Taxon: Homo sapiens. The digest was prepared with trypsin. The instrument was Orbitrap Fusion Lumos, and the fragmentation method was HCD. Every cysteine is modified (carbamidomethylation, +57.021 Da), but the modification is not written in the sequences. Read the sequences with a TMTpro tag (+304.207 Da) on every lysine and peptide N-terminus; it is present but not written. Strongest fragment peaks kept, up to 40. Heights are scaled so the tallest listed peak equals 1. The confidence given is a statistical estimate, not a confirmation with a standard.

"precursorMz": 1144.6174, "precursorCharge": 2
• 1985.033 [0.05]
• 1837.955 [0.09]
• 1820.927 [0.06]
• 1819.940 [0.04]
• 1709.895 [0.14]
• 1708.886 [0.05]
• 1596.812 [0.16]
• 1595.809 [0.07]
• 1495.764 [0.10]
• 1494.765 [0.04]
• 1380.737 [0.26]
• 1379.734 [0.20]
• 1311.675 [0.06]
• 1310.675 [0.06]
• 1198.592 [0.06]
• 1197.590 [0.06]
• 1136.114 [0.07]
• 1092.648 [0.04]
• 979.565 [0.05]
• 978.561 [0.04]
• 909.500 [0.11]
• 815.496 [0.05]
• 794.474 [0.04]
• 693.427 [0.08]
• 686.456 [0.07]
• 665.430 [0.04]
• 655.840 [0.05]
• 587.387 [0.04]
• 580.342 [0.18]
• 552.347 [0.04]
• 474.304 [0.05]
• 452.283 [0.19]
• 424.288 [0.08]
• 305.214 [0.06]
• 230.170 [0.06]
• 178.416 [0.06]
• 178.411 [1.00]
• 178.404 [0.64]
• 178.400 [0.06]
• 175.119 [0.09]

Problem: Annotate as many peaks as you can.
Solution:
175.119 → y1
305.214 → tag ion
424.288 → a1
452.283 → b1
474.304 → y4
552.347 → a2
580.342 → b2
587.387 → y5
665.430 → a3
686.456 → y6
693.427 → b3
794.474 → b4
815.496 → y7
909.500 → b5
978.561 → y8
979.565 → y8 13C
1136.114 → precursor-NH3^2+
1197.590 → b7
1198.592 → b7 13C
1310.675 → b8
1311.675 → b8 13C
1379.734 → y11
1380.737 → y11 13C
1494.765 → y12
1595.809 → y13
1708.886 → y14
1819.940 → y15-NH3

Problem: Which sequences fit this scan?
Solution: FQLTDCQIYEVLSVIR
Estimated confidence: 0.99

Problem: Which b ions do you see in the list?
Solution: b1, b2, b3, b4, b5, b7 and b8.

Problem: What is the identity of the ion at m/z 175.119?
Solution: The annotation at m/z 175.119 is y1, which stands for the last residue (R), charge 1+.

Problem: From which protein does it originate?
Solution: Dihydropyrimidinase-related protein 2 (DPYSL2, Q16555), residues 174 to 189.